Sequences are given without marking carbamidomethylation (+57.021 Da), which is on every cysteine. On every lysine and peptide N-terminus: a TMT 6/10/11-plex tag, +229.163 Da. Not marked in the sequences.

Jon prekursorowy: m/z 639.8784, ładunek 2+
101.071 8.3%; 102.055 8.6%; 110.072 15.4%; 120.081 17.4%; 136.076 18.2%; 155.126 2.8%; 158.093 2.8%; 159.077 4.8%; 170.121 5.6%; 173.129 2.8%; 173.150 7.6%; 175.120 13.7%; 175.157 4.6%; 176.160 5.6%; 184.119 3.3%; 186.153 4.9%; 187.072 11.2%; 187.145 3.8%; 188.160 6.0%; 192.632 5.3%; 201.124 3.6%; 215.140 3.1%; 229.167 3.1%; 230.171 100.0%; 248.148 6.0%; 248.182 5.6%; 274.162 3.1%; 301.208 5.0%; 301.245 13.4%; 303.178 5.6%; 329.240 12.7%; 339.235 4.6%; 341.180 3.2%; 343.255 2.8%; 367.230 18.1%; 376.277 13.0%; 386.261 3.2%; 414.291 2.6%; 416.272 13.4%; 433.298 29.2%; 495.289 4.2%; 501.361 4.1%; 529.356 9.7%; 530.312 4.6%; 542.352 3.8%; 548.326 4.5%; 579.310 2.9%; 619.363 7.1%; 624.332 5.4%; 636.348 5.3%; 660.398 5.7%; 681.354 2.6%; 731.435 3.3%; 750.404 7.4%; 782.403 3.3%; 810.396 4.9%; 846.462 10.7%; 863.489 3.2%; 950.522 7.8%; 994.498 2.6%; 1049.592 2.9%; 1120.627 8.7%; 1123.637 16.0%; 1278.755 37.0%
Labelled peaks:
mz,ion
230.17,tag ion
301.25,a1
329.24,b1
376.28,y1
416.27,b2
433.30,y2
501.36,a3
529.36,b3
530.31,y3-H2O
548.33,y3
619.36,y4
660.40,b4
731.44,b5
750.40,y5
846.46,b6
863.49,y6
950.52,y7
1278.76,parent
Call: VSLMADGK
Posterior probability: 99%
PTMs: only the fixed ones; Monoisotopic mass: 1277.7419 Da; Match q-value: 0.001; Order not fixed by the main ion series: none

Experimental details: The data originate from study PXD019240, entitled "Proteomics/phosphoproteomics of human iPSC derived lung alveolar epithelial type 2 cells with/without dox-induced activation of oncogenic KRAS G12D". The biological material was derived from Homo sapiens. Human iPSC-derived alveolar epithelial type 2 cells (iAEC2s) engineered with a doxycycline-inducible oncogenic KRAS G12D cassette were used to model the earliest events of lung adenocarcinoma initiation. Dox-exposed and vehicle-exposed cells were compared by TMT-labelled deep proteomics and phosphoproteomics; all eight samples were pooled in one TMT set, so every run holds both conditions. Conditions of this sample: strain: iPSC line with NKX2-1 GFP and SFTPC tdTomato reporters; material: iPSC-derived alveolar epithelial type 2 cells; genotype: doxycycline-inducible KRAS G12D in AAVS1; extract: whole proteome; tmt mix: doxycycline vs vehicle. Proteins were cut into peptides with trypsin. The mass spectrometer used for acquisition was Q Exactive HF-X. Fragment m/z values are singly charged equivalents where a charge could be assigned, and as recorded otherwise.